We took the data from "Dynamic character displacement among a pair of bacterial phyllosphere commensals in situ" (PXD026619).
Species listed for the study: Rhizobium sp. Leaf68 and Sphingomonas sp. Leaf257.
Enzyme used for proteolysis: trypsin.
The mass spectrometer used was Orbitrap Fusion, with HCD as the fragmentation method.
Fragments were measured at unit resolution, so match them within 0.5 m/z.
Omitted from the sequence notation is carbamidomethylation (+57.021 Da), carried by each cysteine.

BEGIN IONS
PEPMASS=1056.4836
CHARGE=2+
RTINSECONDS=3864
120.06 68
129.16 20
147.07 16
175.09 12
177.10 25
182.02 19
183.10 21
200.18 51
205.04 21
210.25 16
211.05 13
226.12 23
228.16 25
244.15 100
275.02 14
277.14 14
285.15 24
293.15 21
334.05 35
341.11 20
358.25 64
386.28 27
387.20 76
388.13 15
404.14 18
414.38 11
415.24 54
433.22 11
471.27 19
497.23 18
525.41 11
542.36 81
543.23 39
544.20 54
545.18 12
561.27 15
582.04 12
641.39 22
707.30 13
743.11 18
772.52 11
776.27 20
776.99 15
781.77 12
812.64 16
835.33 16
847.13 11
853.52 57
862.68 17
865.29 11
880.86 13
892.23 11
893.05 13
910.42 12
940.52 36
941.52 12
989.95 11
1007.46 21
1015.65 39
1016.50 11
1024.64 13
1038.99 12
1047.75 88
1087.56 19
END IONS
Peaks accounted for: 147.07 = y1, 244.15 = y2, 358.25 = y3, 471.27 = y4, 542.36 = y5, 641.39 = y6, 853.52 = y8, 940.52 = y9, 1087.56 = y10, 228.16 = b2, 285.15 = b3, 561.27 = b5, 910.42 = b8, 129.16 = y1-H2O, 226.12 = y2-H2O, 210.25 = b2-H2O, 415.24 = b4-NH3, 707.30 = b6-NH3, 835.33 = b7-H2O, 1007.46 = b9-H2O, 200.18 = a2, 544.20 = y10++ or b5-NH3, 1047.75 = precursor-H2O++, 120.06 = F immonium, 543.23 = y5 13C, 941.52 = y9 13C
Shortlist:
1) QVGFEYEGDM[+15.9949]SPDVALNPK	very high, 99%
Elemental formula: C92H138N22O33S
Matched intensity: 59%
Backbone bonds with an ion: 13 of 18
Protein match: NADP-dependent malic enzyme (N4G62_11870, A0ABU5LS02)
Order not shown by the fragments: Q1-V2, F4-E5, Y6-G8, P12-D13